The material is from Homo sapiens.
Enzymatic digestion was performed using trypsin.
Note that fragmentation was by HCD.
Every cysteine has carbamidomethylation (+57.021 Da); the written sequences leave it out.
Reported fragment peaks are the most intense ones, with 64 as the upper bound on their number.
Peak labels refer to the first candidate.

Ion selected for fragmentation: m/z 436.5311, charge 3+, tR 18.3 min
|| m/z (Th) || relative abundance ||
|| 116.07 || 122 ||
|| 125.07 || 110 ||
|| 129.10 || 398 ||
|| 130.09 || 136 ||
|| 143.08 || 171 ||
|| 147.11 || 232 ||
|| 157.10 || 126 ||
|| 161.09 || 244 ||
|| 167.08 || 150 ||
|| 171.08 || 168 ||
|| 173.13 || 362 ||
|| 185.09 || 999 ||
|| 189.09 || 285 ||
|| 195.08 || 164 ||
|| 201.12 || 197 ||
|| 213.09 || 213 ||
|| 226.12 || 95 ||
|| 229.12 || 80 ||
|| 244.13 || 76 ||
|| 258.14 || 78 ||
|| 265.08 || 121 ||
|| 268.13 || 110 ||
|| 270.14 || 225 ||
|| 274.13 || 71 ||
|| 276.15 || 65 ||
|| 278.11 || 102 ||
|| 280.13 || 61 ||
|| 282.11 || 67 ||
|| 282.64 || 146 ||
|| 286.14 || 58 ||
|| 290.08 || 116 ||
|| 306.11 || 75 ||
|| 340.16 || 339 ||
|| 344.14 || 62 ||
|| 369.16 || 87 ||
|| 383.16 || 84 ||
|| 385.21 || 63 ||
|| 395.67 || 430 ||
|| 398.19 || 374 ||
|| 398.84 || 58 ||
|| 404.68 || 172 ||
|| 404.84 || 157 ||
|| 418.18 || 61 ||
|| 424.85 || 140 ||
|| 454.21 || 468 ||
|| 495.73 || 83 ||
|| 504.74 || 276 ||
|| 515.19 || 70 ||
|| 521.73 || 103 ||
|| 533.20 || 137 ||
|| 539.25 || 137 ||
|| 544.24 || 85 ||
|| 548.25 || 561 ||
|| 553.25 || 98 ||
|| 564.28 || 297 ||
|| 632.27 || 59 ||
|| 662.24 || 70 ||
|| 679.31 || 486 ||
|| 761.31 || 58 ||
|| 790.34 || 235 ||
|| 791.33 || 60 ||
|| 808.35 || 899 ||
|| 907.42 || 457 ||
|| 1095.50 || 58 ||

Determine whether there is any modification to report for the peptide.
Negative.

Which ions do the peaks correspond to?
147.11 is y1+, 276.15 is y2+, 564.28 is y4+, 282.64 is y4++, 679.31 is y5+, 340.16 is y5++, 808.35 is y6+, 404.68 is y6++, 907.42 is y7+, 454.21 is y7++, 504.74 is y8++, 1095.50 is y9+, 548.25 is y9++, 398.19 is y10+++, 213.09 is b2+, 129.10 is y1-H2O+, 130.09 is y1-NH3+, 258.14 is y2-H2O+, 418.18 is y3-H2O+, 274.13 is y4-NH3++, 790.34 is y6-H2O+, 791.33 is y6-NH3+, 395.67 is y6-H2O++, 495.73 is y8-H2O++, 539.25 is y9-H2O++, 195.08 is b2-H2O+, 282.11 is b3-H2O+, 383.16 is b4-H2O+, 185.09 is a2+, 161.09 is internal-ST-CO, 171.08 is internal-ST-H2O, 173.13 is internal-TV-CO, 189.09 is internal-ST, 201.12 is internal-TV, 229.12 is internal-VE, 244.13 is internal-DK, 268.13 is internal-PST-H2O, 286.14 is internal-PST, 290.08 is internal-CE, 344.14 is internal-VED, 385.21 is internal-PSTV, 533.20 is internal-EDKC

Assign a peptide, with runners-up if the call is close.
- DPSTVEDKCEK	almost certain